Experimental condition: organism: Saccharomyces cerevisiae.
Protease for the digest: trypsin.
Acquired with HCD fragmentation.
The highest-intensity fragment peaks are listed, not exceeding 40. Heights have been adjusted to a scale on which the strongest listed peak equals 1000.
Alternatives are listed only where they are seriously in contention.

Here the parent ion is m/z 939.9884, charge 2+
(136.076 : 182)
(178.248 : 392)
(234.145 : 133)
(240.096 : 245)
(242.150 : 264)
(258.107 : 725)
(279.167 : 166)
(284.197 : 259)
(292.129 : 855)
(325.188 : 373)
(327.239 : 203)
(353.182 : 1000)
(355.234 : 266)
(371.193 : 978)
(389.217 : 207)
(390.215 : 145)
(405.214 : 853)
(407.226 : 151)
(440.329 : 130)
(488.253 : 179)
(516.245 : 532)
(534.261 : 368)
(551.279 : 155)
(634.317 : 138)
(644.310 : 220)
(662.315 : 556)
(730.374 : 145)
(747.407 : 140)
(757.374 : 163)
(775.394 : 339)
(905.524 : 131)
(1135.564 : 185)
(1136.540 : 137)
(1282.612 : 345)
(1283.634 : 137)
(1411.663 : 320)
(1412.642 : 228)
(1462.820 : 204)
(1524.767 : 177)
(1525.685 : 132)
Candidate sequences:
* LGLALEFDDSTGELLASK, probability 0.90
Modified residues: none
Molecular formula: C83H135N19O30
Error: +0.0 ppm
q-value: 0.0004
Residues the ladder does not order: L1-L3, D8-A16, S17-K18
Labelled peaks:
| m/z | ion |
|---|---|
| 234.145 | y2 |
| 284.197 | b3 |
| 327.239 | a4 |
| 355.234 | b4 |
| 1135.564 | y11 |
| 1282.612 | y12 |
| 1411.663 | y13 |
| 1524.767 | y14 |